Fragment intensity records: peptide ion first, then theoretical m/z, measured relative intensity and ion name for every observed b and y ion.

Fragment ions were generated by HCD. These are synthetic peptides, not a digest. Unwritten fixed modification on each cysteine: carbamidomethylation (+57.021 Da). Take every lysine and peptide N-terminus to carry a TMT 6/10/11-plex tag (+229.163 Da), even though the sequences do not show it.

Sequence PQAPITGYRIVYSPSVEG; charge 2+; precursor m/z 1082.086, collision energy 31
455.282 | 71 b2 / 488.235 | 29 y5 / 526.319 | 100 b3 / 713.424 | 14 b11(2+)
736.456 | 14 b5 / 794.956 | 14 b12(2+) / 838.472 | 29 b13(2+) / 930.514 | 29 b15(2+)
980.049 | 29 b16(2+) / 1044.570 | 71 b17(2+) / 1637.853 | 43 y15

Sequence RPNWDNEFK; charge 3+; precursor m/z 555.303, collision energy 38
193.639 | 4 b1(2+) / 262.176 | 2 y2(2+) / 299.187 | 6 b3(2+) / 376.276 | 51 y1
383.718 | 2 y4(2+) / 386.271 | 10 b1 / 392.227 | 4 b4(2+) / 441.232 | 3 y5(2+)
449.740 | 100 b5(2+) / 506.762 | 13 b6(2+) / 523.344 | 50 y2 / 571.283 | 23 b7(2+)
597.367 | 3 b3 / 639.819 | 3 y8(2+) / 644.817 | 7 b8(2+) / 652.387 | 17 y3
766.430 | 43 y4 / 881.457 | 16 y5 / 898.473 | 7 b5 / 1012.516 | 2 b6
1067.536 | 2 y6 / 1141.559 | 4 b7 / 1278.632 | 2 y8 / 1288.627 | 3 b8

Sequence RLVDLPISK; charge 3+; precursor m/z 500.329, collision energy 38
193.639 | 3 b1(2+) / 250.181 | 1 b2(2+) / 299.716 | 2 b3(2+) / 337.226 | 5 y4(2+)
357.229 | 100 b4(2+) / 376.276 | 7 y1 / 386.271 | 2 b1 / 413.771 | 9 b5(2+)
462.297 | 14 b6(2+) / 463.308 | 42 y2 / 518.839 | 2 b7(2+) / 576.392 | 11 y3
673.445 | 15 y4 / 713.451 | 10 b4 / 786.529 | 5 y5 / 826.535 | 3 b5

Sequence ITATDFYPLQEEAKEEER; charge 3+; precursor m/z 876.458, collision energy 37
175.119 | 25 y1 / 304.162 | 30 y2 / 343.254 | 35 b1 / 433.204 | 10 y3
444.302 | 17 b2 / 460.256 | 2 y5(2+) / 495.775 | 12 y6(2+) / 515.339 | 14 b3
560.296 | 10 y7(2+) / 562.247 | 6 y4 / 616.387 | 11 b4 / 624.817 | 3 y8(2+)
688.846 | 7 y9(2+) / 731.414 | 100 b5 / 745.388 | 3 y10(2+) / 793.915 | 52 y11(2+)
875.446 | 11 y12(2+) / 878.482 | 63 b6 / 919.505 | 4 y5 / 948.981 | 20 y13(2+)
990.542 | 12 y6 / 1006.494 | 3 y14(2+) / 1033.564 | 2 b14(2+) / 1041.545 | 38 b7
1057.018 | 5 y15(2+) / 1092.536 | 5 y16(2+) / 1098.085 | 3 b15(2+) / 1119.584 | 9 y7
1138.598 | 1 b8 / 1143.060 | 12 y17(2+) / 1162.607 | 5 b16(2+) / 1227.128 | 10 b17(2+)
1248.627 | 13 y8 / 1251.682 | 4 b9 / 1376.686 | 10 y9 / 1489.770 | 7 y10
1508.783 | 1 b11 / 1586.822 | 30 y11 / 1749.886 | 3 y12 / 1896.954 | 1 y13